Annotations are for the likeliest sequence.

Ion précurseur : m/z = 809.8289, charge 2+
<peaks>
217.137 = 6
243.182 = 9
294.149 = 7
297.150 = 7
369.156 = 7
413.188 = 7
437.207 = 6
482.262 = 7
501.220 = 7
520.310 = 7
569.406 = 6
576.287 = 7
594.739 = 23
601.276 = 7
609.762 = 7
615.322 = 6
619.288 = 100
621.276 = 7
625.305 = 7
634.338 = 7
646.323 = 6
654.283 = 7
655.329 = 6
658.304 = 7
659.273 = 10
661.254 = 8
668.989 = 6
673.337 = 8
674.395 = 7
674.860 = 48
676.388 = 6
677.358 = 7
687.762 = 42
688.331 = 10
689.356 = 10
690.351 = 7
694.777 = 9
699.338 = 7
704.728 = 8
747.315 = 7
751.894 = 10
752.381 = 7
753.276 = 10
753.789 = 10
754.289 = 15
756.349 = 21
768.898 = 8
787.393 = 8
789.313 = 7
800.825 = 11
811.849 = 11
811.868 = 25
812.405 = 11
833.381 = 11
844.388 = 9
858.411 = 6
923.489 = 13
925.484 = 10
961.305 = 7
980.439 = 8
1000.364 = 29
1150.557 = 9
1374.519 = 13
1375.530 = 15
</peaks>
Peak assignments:
ion	m/z
y5	619.288
y6	756.349
y10++	594.739
y12	1374.519
y12++	687.762
y13++	753.276
b6	661.254
b9	1000.364
y5-H2O	601.276
b4-H2O	413.188
a2	217.137
prec-H2O++	800.825
y12 13C	1375.530
Proposed sequence: IMGEDDDSHPSEMR (confidence 0.80); else none of these (confidence 0.20)
Neutral mass: 1617.643 Da

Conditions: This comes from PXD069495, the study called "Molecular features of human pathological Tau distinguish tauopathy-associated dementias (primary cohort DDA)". Source species: Homo sapiens. Digestion of the proteins employed trypsin. The measurements were made on timsTOF Pro.